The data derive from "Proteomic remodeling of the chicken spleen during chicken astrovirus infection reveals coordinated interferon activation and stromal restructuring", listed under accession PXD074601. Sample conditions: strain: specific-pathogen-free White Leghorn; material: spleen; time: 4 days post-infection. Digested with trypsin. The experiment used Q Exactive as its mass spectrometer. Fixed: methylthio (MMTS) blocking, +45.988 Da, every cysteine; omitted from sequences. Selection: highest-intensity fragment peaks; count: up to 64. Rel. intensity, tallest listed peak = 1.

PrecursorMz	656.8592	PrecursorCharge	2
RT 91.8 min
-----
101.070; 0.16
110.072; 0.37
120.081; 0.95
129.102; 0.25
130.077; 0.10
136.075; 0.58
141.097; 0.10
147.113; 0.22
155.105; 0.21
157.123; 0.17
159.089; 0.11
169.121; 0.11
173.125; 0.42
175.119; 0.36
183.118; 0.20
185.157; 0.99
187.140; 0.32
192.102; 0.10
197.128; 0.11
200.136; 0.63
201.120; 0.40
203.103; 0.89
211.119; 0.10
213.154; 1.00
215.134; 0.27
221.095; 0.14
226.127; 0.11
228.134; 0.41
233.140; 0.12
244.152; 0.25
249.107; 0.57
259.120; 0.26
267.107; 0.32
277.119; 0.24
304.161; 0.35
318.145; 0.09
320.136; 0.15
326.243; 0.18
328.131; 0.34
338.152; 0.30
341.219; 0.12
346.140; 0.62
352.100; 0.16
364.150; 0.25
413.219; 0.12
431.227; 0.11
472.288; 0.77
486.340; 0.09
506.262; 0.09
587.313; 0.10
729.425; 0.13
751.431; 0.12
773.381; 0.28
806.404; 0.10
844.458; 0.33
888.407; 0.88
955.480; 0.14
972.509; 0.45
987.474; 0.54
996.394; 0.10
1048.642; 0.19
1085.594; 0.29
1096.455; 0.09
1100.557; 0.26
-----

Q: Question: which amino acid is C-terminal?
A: Arginine (R)

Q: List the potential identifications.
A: LVIVN(deam)GEDPLSR
ID confidence: secure, 99%
Alternative assignments: none in contention

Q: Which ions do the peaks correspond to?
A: 175.119 [y1], 326.243 [b3], 472.288 [y4], 587.313 [y5], 773.381 [y7], 888.407 [y8], 987.474 [y9], 1100.557 [y10]

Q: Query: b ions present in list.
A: b3.

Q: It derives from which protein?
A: 3'-5' exoribonuclease (POLR2A, A0A8V0X8E6), residues 321 to 332.

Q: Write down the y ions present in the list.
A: y1, y4, y5, y7, y8, y9 and y10.